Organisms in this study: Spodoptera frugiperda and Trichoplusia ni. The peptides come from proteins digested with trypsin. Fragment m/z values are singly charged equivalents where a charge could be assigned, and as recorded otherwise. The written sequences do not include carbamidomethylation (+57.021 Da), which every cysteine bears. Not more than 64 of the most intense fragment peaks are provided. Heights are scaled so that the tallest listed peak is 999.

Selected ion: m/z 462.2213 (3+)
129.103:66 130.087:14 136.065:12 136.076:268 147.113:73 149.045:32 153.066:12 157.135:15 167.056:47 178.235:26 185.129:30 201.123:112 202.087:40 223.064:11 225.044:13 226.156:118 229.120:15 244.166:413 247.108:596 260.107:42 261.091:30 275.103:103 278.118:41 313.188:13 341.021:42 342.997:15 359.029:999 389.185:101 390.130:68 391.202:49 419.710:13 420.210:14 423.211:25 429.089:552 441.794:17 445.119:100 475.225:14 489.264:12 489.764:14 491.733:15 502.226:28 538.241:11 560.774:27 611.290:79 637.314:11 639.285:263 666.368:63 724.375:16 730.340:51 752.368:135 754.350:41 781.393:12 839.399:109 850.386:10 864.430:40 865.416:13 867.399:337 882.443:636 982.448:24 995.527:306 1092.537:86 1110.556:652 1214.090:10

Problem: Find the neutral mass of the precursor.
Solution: The value is 1383.642 Da, the product of (m/z − 1.00728) and 3.

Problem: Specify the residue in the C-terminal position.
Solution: That is lysine (K).

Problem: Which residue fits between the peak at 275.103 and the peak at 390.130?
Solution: The gap comes to 115.027. The residue that fits is aspartate (D), residue mass 115.027.

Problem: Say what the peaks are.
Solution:
129.103 y1-H2O
130.087 y1-NH3
136.076 immonium Y
147.113 y1
201.123 int DI-CO
226.156 y2-H2O
229.120 int DI
244.166 y2
247.108 a2
275.103 b2
390.130 b3
391.202 y6++
423.211 int REH
489.264 y8-H2O++
489.764 y8-H2O++ isotope
502.226 int TDRE
538.241 int DREH
637.314 y10++
666.368 y5
781.393 y6
864.430 y7-H2O
865.416 y7-NH3
882.443 y7
995.527 y8
1092.537 y9-H2O
1110.556 y9

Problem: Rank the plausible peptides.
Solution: {"[Gln->pyro-Glu]-QYDITDREHPK": 0.99}

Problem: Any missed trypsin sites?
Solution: Missed sites: 1, after R7.

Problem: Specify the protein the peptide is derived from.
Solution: Methanethiol oxidase (LOC113496966, A0A7E5VV14, Trichoplusia ni), residues 333 to 343.

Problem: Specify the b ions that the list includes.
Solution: b2 and b3.

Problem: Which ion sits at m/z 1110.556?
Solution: The ion y9 gives the peak at m/z 1110.556; it corresponds to the last 9 residues (DITDREHPK), charge 1+.